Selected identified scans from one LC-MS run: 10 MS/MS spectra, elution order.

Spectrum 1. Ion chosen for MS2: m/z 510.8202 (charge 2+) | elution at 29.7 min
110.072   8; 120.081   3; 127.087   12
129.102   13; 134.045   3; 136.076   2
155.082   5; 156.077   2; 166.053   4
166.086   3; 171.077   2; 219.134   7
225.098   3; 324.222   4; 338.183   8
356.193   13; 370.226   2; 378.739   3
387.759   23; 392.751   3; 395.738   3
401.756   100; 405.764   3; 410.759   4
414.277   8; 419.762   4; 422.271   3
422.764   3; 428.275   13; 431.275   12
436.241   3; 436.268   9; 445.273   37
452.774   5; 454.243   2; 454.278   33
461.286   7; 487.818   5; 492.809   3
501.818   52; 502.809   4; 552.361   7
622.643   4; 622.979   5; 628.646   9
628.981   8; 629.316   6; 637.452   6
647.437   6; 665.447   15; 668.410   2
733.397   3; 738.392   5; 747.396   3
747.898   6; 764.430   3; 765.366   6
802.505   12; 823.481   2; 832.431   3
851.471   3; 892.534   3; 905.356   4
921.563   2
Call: VPRAKIHSL (prob. 99%)
Matched intensity: 54%
Bonds covered: 6 of 8
Source protein: Cytochrome c oxidase subunit 8A, mitochondrial (COX8A, P10176)
Protein positions: 21-29
What each peak is:
110.072   8 <Imm-H>; 120.081   3 <none>; 127.087   12 <none>
129.102   13 <none>; 134.045   3 <none>; 136.076   2 <none>
155.082   5 <none>; 156.077   2 <none>; 166.053   4 <none>
166.086   3 <none>; 171.077   2 <none>; 219.134   7 <y2>
225.098   3 <internal HS>; 324.222   4 <b6-H2O(2+)>; 338.183   8 <y3-H2O>
356.193   13 <y3>; 370.226   2 <none>; 378.739   3 <none>
387.759   23 <none>; 392.751   3 <b7-H2O(2+)>; 395.738   3 <none>
401.756   100 <b7(2+)>; 405.764   3 <none>; 410.759   4 <none>
414.277   8 <none>; 419.762   4 <none>; 422.271   3 <none>
422.764   3 <none>; 428.275   13 <none>; 431.275   12 <none>
436.241   3 <none>; 436.268   9 <b8-H2O(2+)>; 445.273   37 <b8(2+)>
452.774   5 <y8-NH3(2+)>; 454.243   2 <none>; 454.278   33 <none>
461.286   7 <y8(2+)>; 487.818   5 <none>; 492.809   3 <none>
501.818   52 <parent-H2O(2+)>; 502.809   4 <none>; 552.361   7 <b5>
622.643   4 <none>; 622.979   5 <none>; 628.646   9 <none>
628.981   8 <none>; 629.316   6 <none>; 637.452   6 <a6>
647.437   6 <b6-H2O>; 665.447   15 <b6>; 668.410   2 <y6>
733.397   3 <none>; 738.392   5 <none>; 747.396   3 <none>
747.898   6 <none>; 764.430   3 <none>; 765.366   6 <none>
802.505   12 <b7>; 823.481   2 <none>; 832.431   3 <none>
851.471   3 <none>; 892.534   3 <none>; 905.356   4 <none>
921.563   2 <y8>

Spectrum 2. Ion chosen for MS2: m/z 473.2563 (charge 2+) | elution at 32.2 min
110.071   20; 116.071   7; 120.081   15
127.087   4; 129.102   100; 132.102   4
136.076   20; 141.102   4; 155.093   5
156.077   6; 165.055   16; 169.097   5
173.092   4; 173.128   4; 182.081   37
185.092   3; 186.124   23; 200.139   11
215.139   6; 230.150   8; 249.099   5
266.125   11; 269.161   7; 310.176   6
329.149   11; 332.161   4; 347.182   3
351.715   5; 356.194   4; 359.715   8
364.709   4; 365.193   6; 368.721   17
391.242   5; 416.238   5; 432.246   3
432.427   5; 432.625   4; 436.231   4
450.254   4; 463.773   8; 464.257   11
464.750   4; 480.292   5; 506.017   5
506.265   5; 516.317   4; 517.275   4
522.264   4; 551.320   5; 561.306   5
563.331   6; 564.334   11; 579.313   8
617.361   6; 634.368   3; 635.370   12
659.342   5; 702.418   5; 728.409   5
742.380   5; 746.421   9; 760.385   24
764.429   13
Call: GKTKTTFY (prob. 99%)
Matched intensity: 32%
Bonds covered: 5 of 7
Source protein: Cytochrome P450 7A1 (CYP7A1, P22680)
Protein positions: 417-424
What each peak is:
110.071   20 <none>; 116.071   7 <none>; 120.081   15 <Imm-F>
127.087   4 <none>; 129.102   100 <none>; 132.102   4 <none>
136.076   20 <Imm-Y>; 141.102   4 <none>; 155.093   5 <none>
156.077   6 <none>; 165.055   16 <none>; 169.097   5 <b2-NH3>
173.092   4 <none>; 173.128   4 <none>; 182.081   37 <y1>
185.092   3 <none>; 186.124   23 <b2>; 200.139   11 <none>
215.139   6 <none>; 230.150   8 <none>; 249.099   5 <none>
266.125   11 <none>; 269.161   7 <b3-H2O>; 310.176   6 <none>
329.149   11 <y2>; 332.161   4 <none>; 347.182   3 <none>
351.715   5 <none>; 356.194   4 <none>; 359.715   8 <none>
364.709   4 <none>; 365.193   6 <none>; 368.721   17 <none>
391.242   5 <none>; 416.238   5 <none>; 432.246   3 <internal TKTT>
432.427   5 <none>; 432.625   4 <none>; 436.231   4 <y7-NH3(2+)>
450.254   4 <none>; 463.773   8 <none>; 464.257   11 <none>
464.750   4 <none>; 480.292   5 <none>; 506.017   5 <none>
506.265   5 <none>; 516.317   4 <b5>; 517.275   4 <none>
522.264   4 <none>; 551.320   5 <none>; 561.306   5 <none>
563.331   6 <none>; 564.334   11 <none>; 579.313   8 <none>
617.361   6 <b6>; 634.368   3 <none>; 635.370   12 <none>
659.342   5 <y5>; 702.418   5 <none>; 728.409   5 <none>
742.380   5 <y6-H2O>; 746.421   9 <b7-H2O>; 760.385   24 <y6>
764.429   13 <b7>

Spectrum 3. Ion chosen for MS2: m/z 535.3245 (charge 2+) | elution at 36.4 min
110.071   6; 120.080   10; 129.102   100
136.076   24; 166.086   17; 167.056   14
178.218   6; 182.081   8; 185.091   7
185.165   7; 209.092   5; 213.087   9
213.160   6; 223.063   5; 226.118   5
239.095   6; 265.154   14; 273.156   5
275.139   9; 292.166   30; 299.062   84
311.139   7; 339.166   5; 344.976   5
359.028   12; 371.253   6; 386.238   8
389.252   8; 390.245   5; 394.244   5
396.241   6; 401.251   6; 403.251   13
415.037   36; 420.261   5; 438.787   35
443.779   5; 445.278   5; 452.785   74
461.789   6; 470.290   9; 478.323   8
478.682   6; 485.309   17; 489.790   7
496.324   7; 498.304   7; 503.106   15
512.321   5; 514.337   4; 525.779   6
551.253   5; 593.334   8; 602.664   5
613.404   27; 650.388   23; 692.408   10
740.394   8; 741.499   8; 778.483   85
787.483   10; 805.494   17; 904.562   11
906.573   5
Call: YKKSGKLVF (prob. 99%)
Matched intensity: 41%
Bonds covered: 6 of 8
Source protein: Small COPII coat GTPase SAR1A (SAR1A, Q9NR31)
Protein positions: 22-30
What each peak is:
110.071   6 <none>; 120.080   10 <Imm-F>; 129.102   100 <none>
136.076   24 <Imm-Y>; 166.086   17 <y1>; 167.056   14 <none>
178.218   6 <none>; 182.081   8 <none>; 185.091   7 <none>
185.165   7 <none>; 209.092   5 <none>; 213.087   9 <none>
213.160   6 <none>; 223.063   5 <none>; 226.118   5 <none>
239.095   6 <none>; 265.154   14 <y2>; 273.156   5 <internal KSG>
275.139   9 <b2-NH3>; 292.166   30 <b2>; 299.062   84 <none>
311.139   7 <none>; 339.166   5 <none>; 344.976   5 <none>
359.028   12 <none>; 371.253   6 <none>; 386.238   8 <internal SGKL>
389.252   8 <none>; 390.245   5 <none>; 394.244   5 <b7-H2O(2+)>
396.241   6 <none>; 401.251   6 <internal KKSG>; 403.251   13 <b7(2+)>
415.037   36 <none>; 420.261   5 <b3>; 438.787   35 <none>
443.779   5 <b8-H2O(2+)>; 445.278   5 <y8-NH3(2+)>; 452.785   74 <b8(2+)>
461.789   6 <none>; 470.290   9 <none>; 478.323   8 <none>
478.682   6 <none>; 485.309   17 <none>; 489.790   7 <none>
496.324   7 <none>; 498.304   7 <none>; 503.106   15 <none>
512.321   5 <none>; 514.337   4 <none>; 525.779   6 <none>
551.253   5 <none>; 593.334   8 <none>; 602.664   5 <none>
613.404   27 <none>; 650.388   23 <y6>; 692.408   10 <b6>
740.394   8 <none>; 741.499   8 <none>; 778.483   85 <y7>
787.483   10 <b7-H2O>; 805.494   17 <b7>; 904.562   11 <b8>
906.573   5 <y8>

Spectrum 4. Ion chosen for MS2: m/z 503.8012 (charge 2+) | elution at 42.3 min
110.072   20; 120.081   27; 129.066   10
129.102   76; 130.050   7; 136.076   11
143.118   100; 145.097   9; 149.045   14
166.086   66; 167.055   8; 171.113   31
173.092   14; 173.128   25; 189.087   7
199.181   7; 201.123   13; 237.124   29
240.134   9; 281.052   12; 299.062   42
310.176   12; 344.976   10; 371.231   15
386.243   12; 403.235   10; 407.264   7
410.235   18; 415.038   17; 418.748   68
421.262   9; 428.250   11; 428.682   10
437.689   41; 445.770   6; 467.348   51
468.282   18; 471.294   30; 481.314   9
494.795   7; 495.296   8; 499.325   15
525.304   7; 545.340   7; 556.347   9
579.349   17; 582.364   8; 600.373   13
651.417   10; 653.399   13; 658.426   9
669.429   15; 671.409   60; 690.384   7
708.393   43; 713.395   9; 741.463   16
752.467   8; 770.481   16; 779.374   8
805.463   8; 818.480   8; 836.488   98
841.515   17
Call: AVKEKITAF (prob. 99%)
Matched intensity: 52%
Bonds covered: 8 of 8
Source protein: Very long-chain specific acyl-CoA dehydrogenase, mitochondrial (ACADVL, P49748)
Protein positions: 274-282
What each peak is:
110.072   20 <none>; 120.081   27 <Imm-F>; 129.066   10 <none>
129.102   76 <none>; 130.050   7 <none>; 136.076   11 <none>
143.118   100 <a2>; 145.097   9 <internal TA-CO>; 149.045   14 <none>
166.086   66 <y1>; 167.055   8 <none>; 171.113   31 <b2>
173.092   14 <internal TA>; 173.128   25 <none>; 189.087   7 <none>
199.181   7 <none>; 201.123   13 <none>; 237.124   29 <y2>
240.134   9 <none>; 281.052   12 <none>; 299.062   42 <none>
310.176   12 <none>; 344.976   10 <none>; 371.231   15 <internal EKI>
386.243   12 <internal KEK>; 403.235   10 <none>; 407.264   7 <none>
410.235   18 <none>; 415.038   17 <none>; 418.748   68 <y7(2+)>
421.262   9 <b8(2+)>; 428.250   11 <b4>; 428.682   10 <none>
437.689   41 <none>; 445.770   6 <none>; 467.348   51 <none>
468.282   18 <y8(2+)>; 471.294   30 <none>; 481.314   9 <none>
494.795   7 <parent-H2O(2+)>; 495.296   8 <parent-H2O(2+)+i>; 499.325   15 <internal KEKI>
525.304   7 <none>; 545.340   7 <none>; 556.347   9 <b5>
579.349   17 <y5>; 582.364   8 <none>; 600.373   13 <none>
651.417   10 <b6-H2O>; 653.399   13 <none>; 658.426   9 <none>
669.429   15 <b6>; 671.409   60 <none>; 690.384   7 <y6-H2O>
708.393   43 <y6>; 713.395   9 <none>; 741.463   16 <none>
752.467   8 <b7-H2O>; 770.481   16 <b7>; 779.374   8 <none>
805.463   8 <none>; 818.480   8 <y7-H2O>; 836.488   98 <y7>
841.515   17 <b8>

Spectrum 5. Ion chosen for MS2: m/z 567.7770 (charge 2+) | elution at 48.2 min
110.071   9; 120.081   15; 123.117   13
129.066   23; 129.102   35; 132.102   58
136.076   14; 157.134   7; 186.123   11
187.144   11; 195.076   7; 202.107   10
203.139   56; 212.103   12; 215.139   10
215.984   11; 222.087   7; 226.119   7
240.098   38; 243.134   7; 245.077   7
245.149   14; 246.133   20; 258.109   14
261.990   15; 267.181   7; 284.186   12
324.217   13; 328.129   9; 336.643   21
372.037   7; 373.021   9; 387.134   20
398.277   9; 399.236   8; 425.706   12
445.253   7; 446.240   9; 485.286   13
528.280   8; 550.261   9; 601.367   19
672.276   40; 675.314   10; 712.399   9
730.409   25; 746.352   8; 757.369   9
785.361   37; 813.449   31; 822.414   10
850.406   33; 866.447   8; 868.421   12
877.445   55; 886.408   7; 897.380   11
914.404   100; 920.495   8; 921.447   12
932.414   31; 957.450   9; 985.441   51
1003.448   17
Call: EQM(ox)ERLEAL (prob. 99%)
Matched intensity: 58%
Bonds covered: 5 of 8
Source protein: Clathrin light chain A (CLTA, P09496)
Protein positions: 116-124
What each peak is:
110.071   9 <none>; 120.081   15 <none>; 123.117   13 <none>
129.066   23 <none>; 129.102   35 <none>; 132.102   58 <y1>
136.076   14 <none>; 157.134   7 <none>; 186.123   11 <none>
187.144   11 <none>; 195.076   7 <none>; 202.107   10 <none>
203.139   56 <y2>; 212.103   12 <none>; 215.139   10 <internal LE-CO>
215.984   11 <none>; 222.087   7 <none>; 226.119   7 <none>
240.098   38 <b2-H2O>; 243.134   7 <internal LE>; 245.077   7 <none>
245.149   14 <none>; 246.133   20 <none>; 258.109   14 <b2>
261.990   15 <none>; 267.181   7 <none>; 284.186   12 <none>
324.217   13 <none>; 328.129   9 <none>; 336.643   21 <b5-H2O(2+)>
372.037   7 <none>; 373.021   9 <none>; 387.134   20 <b3-H2O>
398.277   9 <none>; 399.236   8 <internal ERL>; 425.706   12 <none>
445.253   7 <none>; 446.240   9 <none>; 485.286   13 <none>
528.280   8 <internal ERLE>; 550.261   9 <none>; 601.367   19 <y5>
672.276   40 <b5-H2O>; 675.314   10 <none>; 712.399   9 <y6-H2O>
730.409   25 <y6>; 746.352   8 <none>; 757.369   9 <none>
785.361   37 <b6-H2O>; 813.449   31 <y7-CH4SO>; 822.414   10 <none>
850.406   33 <none>; 866.447   8 <none>; 868.421   12 <b7-CH4SO>
877.445   55 <y7>; 886.408   7 <none>; 897.380   11 <none>
914.404   100 <b7-H2O>; 920.495   8 <none>; 921.447   12 <none>
932.414   31 <b7>; 957.450   9 <none>; 985.441   51 <b8-H2O>
1003.448   17 <b8>

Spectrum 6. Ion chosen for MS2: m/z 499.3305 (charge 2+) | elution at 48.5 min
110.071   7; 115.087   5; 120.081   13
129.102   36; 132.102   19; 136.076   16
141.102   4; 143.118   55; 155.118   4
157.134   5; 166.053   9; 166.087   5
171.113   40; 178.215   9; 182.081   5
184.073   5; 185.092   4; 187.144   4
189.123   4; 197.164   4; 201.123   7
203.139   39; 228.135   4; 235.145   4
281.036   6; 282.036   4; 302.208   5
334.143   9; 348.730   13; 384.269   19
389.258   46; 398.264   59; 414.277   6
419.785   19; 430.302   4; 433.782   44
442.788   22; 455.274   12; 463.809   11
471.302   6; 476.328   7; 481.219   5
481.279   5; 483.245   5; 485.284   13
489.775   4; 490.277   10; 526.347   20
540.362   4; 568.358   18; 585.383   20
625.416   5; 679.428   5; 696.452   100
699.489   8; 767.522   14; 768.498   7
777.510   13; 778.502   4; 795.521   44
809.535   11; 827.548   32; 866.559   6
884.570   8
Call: AVQRLKVAL (prob. 99%)
Matched intensity: 65%
Bonds covered: 8 of 8
Source protein: Dual E2 ubiquitin-conjugating enzyme/E3 ubiquitin-protein ligase BIRC6 (BIRC6, Q9NR09)
Protein positions: 1990-1998
What each peak is:
110.071   7 <none>; 115.087   5 <none>; 120.081   13 <none>
129.102   36 <none>; 132.102   19 <y1>; 136.076   16 <none>
141.102   4 <none>; 143.118   55 <a2>; 155.118   4 <none>
157.134   5 <none>; 166.053   9 <none>; 166.087   5 <none>
171.113   40 <b2>; 178.215   9 <none>; 182.081   5 <none>
184.073   5 <none>; 185.092   4 <none>; 187.144   4 <none>
189.123   4 <none>; 197.164   4 <none>; 201.123   7 <none>
203.139   39 <y2>; 228.135   4 <internal VQ>; 235.145   4 <none>
281.036   6 <none>; 282.036   4 <none>; 302.208   5 <y3>
334.143   9 <none>; 348.730   13 <b6(2+)>; 384.269   19 <none>
389.258   46 <b7-H2O(2+)>; 398.264   59 <b7(2+)>; 414.277   6 <y7(2+)>
419.785   19 <none>; 430.302   4 <y4>; 433.782   44 <b8(2+)>
442.788   22 <none>; 455.274   12 <b4>; 463.809   11 <y8(2+)>
471.302   6 <none>; 476.328   7 <none>; 481.219   5 <none>
481.279   5 <none>; 483.245   5 <none>; 485.284   13 <none>
489.775   4 <none>; 490.277   10 <none>; 526.347   20 <internal QRLK>
540.362   4 <a5>; 568.358   18 <b5>; 585.383   20 <none>
625.416   5 <none>; 679.428   5 <b6-NH3>; 696.452   100 <b6>
699.489   8 <y6>; 767.522   14 <a7>; 768.498   7 <none>
777.510   13 <b7-H2O>; 778.502   4 <none>; 795.521   44 <b7>
809.535   11 <none>; 827.548   32 <y7>; 866.559   6 <b8>
884.570   8 <none>

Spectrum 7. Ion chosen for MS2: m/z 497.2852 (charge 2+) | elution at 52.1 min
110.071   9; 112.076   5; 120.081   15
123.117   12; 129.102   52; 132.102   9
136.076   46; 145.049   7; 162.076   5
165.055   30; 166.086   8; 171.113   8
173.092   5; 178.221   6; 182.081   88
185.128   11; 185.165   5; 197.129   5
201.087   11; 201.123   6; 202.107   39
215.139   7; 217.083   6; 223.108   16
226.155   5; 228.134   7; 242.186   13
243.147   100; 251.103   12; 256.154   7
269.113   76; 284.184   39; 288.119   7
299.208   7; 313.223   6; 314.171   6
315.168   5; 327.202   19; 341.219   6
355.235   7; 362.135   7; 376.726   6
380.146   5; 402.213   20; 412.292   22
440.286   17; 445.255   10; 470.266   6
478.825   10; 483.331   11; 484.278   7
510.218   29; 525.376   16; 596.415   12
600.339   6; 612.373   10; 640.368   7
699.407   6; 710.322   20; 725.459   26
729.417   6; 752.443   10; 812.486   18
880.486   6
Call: IKAVLAESY (prob. 99%)
Matched intensity: 36%
Bonds covered: 8 of 8
Source protein: Cytoplasmic aconitate hydratase (ACO1, P21399)
Protein positions: 792-800
What each peak is:
110.071   9 <none>; 112.076   5 <none>; 120.081   15 <none>
123.117   12 <none>; 129.102   52 <none>; 132.102   9 <none>
136.076   46 <Imm-Y>; 145.049   7 <none>; 162.076   5 <none>
165.055   30 <none>; 166.086   8 <none>; 171.113   8 <none>
173.092   5 <none>; 178.221   6 <none>; 182.081   88 <y1>
185.128   11 <none>; 185.165   5 <none>; 197.129   5 <none>
201.087   11 <none>; 201.123   6 <none>; 202.107   39 <none>
215.139   7 <none>; 217.083   6 <none>; 223.108   16 <none>
226.155   5 <none>; 228.134   7 <none>; 242.186   13 <b2>
243.147   100 <none>; 251.103   12 <y2-H2O>; 256.154   7 <none>
269.113   76 <y2>; 284.184   39 <none>; 288.119   7 <internal AES>
299.208   7 <internal KAV>; 313.223   6 <b3>; 314.171   6 <internal LAE>
315.168   5 <none>; 327.202   19 <none>; 341.219   6 <none>
355.235   7 <internal AVLA>; 362.135   7 <none>; 376.726   6 <none>
380.146   5 <y3-H2O>; 402.213   20 <none>; 412.292   22 <b4>
440.286   17 <none>; 445.255   10 <none>; 470.266   6 <none>
478.825   10 <none>; 483.331   11 <none>; 484.278   7 <none>
510.218   29 <none>; 525.376   16 <b5>; 596.415   12 <b6>
600.339   6 <none>; 612.373   10 <none>; 640.368   7 <none>
699.407   6 <none>; 710.322   20 <none>; 725.459   26 <b7>
729.417   6 <none>; 752.443   10 <none>; 812.486   18 <b8>
880.486   6 <y8>

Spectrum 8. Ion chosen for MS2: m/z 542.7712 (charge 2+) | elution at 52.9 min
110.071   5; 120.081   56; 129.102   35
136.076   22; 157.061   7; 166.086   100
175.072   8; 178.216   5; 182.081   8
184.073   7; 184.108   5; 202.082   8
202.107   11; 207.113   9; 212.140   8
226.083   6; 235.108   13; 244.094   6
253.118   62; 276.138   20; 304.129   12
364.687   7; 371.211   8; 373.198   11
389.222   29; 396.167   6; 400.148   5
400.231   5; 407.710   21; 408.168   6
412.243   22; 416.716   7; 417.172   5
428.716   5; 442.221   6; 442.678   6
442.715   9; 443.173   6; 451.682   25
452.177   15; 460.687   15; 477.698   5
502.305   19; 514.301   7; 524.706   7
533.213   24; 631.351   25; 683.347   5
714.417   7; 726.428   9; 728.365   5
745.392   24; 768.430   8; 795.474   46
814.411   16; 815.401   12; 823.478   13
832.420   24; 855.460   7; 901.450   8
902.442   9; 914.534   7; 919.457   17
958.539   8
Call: M(ox)KLLENSSF (prob. 99%)
Matched intensity: 58%
Bonds covered: 7 of 8
Source protein: Repressor of RNA polymerase III transcription MAF1 homolog (MAF1, Q9H063)
Protein positions: 1-9
What each peak is:
110.071   5 <none>; 120.081   56 <Imm-F>; 129.102   35 <none>
136.076   22 <none>; 157.061   7 <internal SS-H2O>; 166.086   100 <y1>
175.072   8 <internal SS>; 178.216   5 <none>; 182.081   8 <none>
184.073   7 <internal NS-H2O>; 184.108   5 <none>; 202.082   8 <internal NS>
202.107   11 <none>; 207.113   9 <none>; 212.140   8 <b2-CH4SO>
226.083   6 <internal EN-H2O>; 235.108   13 <y2-H2O>; 244.094   6 <internal EN>
253.118   62 <y2>; 276.138   20 <b2>; 304.129   12 <none>
364.687   7 <b6-NH3(2+)>; 371.211   8 <b3-H2O>; 373.198   11 <b6(2+)>
389.222   29 <b3>; 396.167   6 <none>; 400.148   5 <none>
400.231   5 <none>; 407.710   21 <b7-H2O(2+)>; 408.168   6 <none>
412.243   22 <none>; 416.716   7 <b7(2+)>; 417.172   5 <none>
428.716   5 <none>; 442.221   6 <none>; 442.678   6 <none>
442.715   9 <none>; 443.173   6 <none>; 451.682   25 <none>
452.177   15 <none>; 460.687   15 <none>; 477.698   5 <none>
502.305   19 <b4>; 514.301   7 <none>; 524.706   7 <none>
533.213   24 <none>; 631.351   25 <b5>; 683.347   5 <none>
714.417   7 <none>; 726.428   9 <none>; 728.365   5 <b6-NH3>
745.392   24 <b6>; 768.430   8 <b7-CH4SO>; 795.474   46 <none>
814.411   16 <b7-H2O>; 815.401   12 <b7-NH3>; 823.478   13 <none>
832.420   24 <b7>; 855.460   7 <b8-CH4SO>; 901.450   8 <b8-H2O>
902.442   9 <none>; 914.534   7 <none>; 919.457   17 <b8>
958.539   8 <none>

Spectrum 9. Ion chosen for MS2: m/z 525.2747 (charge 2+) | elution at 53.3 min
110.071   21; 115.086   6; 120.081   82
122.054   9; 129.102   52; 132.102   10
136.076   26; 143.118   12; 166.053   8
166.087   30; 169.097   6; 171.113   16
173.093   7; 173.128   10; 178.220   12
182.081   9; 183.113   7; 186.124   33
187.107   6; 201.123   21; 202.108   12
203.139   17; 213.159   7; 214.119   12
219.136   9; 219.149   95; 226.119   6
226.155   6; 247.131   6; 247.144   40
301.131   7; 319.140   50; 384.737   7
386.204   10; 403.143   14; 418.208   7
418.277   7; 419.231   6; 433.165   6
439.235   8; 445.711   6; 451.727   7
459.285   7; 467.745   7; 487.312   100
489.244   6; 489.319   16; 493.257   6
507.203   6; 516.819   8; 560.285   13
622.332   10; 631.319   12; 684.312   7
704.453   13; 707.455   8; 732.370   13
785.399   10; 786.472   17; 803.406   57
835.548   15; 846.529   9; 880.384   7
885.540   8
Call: FVATAAAVHY (prob. 99%)
Matched intensity: 46%
Bonds covered: 8 of 9
Source protein: Monocyte to macrophage differentiation factor (MMD, Q15546)
Protein positions: 211-220
What each peak is:
110.071   21 <Imm-H>; 115.086   6 <none>; 120.081   82 <Imm-F>
122.054   9 <none>; 129.102   52 <none>; 132.102   10 <none>
136.076   26 <Imm-Y>; 143.118   12 <internal VA-CO>; 166.053   8 <none>
166.087   30 <none>; 169.097   6 <none>; 171.113   16 <internal VA>
173.093   7 <internal AT>; 173.128   10 <none>; 178.220   12 <none>
182.081   9 <y1>; 183.113   7 <none>; 186.124   33 <none>
187.107   6 <none>; 201.123   21 <none>; 202.108   12 <none>
203.139   17 <none>; 213.159   7 <none>; 214.119   12 <internal AAA>
219.136   9 <none>; 219.149   95 <a2>; 226.119   6 <none>
226.155   6 <none>; 247.131   6 <none>; 247.144   40 <b2>
301.131   7 <y2-H2O>; 319.140   50 <y2>; 384.737   7 <none>
386.204   10 <none>; 403.143   14 <none>; 418.208   7 <y3>
418.277   7 <none>; 419.231   6 <b4>; 433.165   6 <none>
439.235   8 <none>; 445.711   6 <none>; 451.727   7 <none>
459.285   7 <none>; 467.745   7 <none>; 487.312   100 <none>
489.244   6 <y4>; 489.319   16 <none>; 493.257   6 <none>
507.203   6 <none>; 516.819   8 <none>; 560.285   13 <y5>
622.332   10 <none>; 631.319   12 <y6>; 684.312   7 <none>
704.453   13 <none>; 707.455   8 <none>; 732.370   13 <y7>
785.399   10 <y8-H2O>; 786.472   17 <none>; 803.406   57 <y8>
835.548   15 <none>; 846.529   9 <none>; 880.384   7 <none>
885.540   8 <none>

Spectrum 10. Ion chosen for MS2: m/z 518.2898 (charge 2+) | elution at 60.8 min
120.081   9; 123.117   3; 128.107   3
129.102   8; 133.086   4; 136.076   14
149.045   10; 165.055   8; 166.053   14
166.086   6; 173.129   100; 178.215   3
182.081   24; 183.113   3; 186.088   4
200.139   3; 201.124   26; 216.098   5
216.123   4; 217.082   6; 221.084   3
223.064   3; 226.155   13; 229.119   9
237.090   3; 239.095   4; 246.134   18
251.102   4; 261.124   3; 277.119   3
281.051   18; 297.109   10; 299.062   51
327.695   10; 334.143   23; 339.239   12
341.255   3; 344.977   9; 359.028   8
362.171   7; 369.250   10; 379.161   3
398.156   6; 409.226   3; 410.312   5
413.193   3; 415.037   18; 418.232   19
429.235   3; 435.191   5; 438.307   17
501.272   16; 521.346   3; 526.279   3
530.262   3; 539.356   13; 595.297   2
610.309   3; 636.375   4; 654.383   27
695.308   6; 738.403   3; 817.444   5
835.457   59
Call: SIPKLVTDY (prob. 99%)
Matched intensity: 53%
Bonds covered: 7 of 8
Source protein: All-trans-retinol dehydrogenase [NAD(+)] ADH4 (ADH4, P08319)
Protein positions: 333-341
What each peak is:
120.081   9 <none>; 123.117   3 <none>; 128.107   3 <none>
129.102   8 <none>; 133.086   4 <none>; 136.076   14 <Imm-Y>
149.045   10 <none>; 165.055   8 <none>; 166.053   14 <none>
166.086   6 <none>; 173.129   100 <a2>; 178.215   3 <none>
182.081   24 <y1>; 183.113   3 <b2-H2O>; 186.088   4 <none>
200.139   3 <none>; 201.124   26 <b2>; 216.098   5 <none>
216.123   4 <none>; 217.082   6 <internal TD>; 221.084   3 <none>
223.064   3 <none>; 226.155   13 <internal PK>; 229.119   9 <none>
237.090   3 <none>; 239.095   4 <none>; 246.134   18 <none>
251.102   4 <none>; 261.124   3 <none>; 277.119   3 <none>
281.051   18 <none>; 297.109   10 <y2>; 299.062   51 <none>
327.695   10 <none>; 334.143   23 <none>; 339.239   12 <internal IPK>
341.255   3 <internal KLV>; 344.977   9 <none>; 359.028   8 <none>
362.171   7 <none>; 369.250   10 <none>; 379.161   3 <none>
398.156   6 <y3>; 409.226   3 <y7-H2O(2+)>; 410.312   5 <none>
413.193   3 <none>; 415.037   18 <none>; 418.232   19 <y7(2+)>
429.235   3 <internal LVTD>; 435.191   5 <none>; 438.307   17 <internal PKLV>
501.272   16 <none>; 521.346   3 <b5-H2O>; 526.279   3 <none>
530.262   3 <none>; 539.356   13 <b5>; 595.297   2 <none>
610.309   3 <y5>; 636.375   4 <none>; 654.383   27 <internal PKLVTD>
695.308   6 <none>; 738.403   3 <y6>; 817.444   5 <y7-H2O>
835.457   59 <y7>

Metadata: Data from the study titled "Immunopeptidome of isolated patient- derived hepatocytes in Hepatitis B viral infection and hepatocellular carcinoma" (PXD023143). Taxon: Homo sapiens. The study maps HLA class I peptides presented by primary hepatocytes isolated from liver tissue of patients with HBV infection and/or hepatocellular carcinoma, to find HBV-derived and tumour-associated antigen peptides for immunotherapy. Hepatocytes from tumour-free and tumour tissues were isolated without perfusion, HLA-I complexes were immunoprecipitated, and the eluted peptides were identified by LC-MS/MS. Sample conditions: extract: HLA-I bound peptides (immunoprecipitation). Peptides analyzed as is, no protease digest. Acquisition: HCD on Orbitrap Fusion Lumos.